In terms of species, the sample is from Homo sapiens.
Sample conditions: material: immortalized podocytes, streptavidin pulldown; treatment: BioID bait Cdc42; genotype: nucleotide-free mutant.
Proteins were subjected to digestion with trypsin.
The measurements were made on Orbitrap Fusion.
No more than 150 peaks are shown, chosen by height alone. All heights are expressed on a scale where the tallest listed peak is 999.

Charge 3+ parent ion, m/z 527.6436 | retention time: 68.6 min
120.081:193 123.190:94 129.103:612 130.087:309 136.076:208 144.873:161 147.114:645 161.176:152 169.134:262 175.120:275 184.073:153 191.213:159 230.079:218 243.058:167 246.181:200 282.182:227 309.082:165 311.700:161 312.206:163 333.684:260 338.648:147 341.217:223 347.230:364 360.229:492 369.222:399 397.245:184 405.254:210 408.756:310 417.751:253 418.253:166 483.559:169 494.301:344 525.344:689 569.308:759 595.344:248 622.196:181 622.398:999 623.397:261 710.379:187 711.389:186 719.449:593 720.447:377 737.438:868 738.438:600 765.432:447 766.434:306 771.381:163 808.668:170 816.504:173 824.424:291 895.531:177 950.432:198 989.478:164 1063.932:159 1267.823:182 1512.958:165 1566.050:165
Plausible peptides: {"RPEK(cm)PVPPPPPIAK": "70%", "other": "30%"}
Peak assignments: 129.10 y1-H2O+, 130.09 y1-NH3+, 147.11 y1+, 282.18 int PIA, 311.70 y6++, 333.68 b5++, 360.23 y7++, 405.25 int PPPI, 408.76 y8++, 525.34 y5+, 569.31 b4+, 622.40 y6+, 623.40 y6+ 13C, 719.45 y7+, 720.45 y7+ 13C, 737.44 a6+, 738.44 a6+ 13C, 765.43 b6+, 766.43 b6+ 13C, 816.50 y8+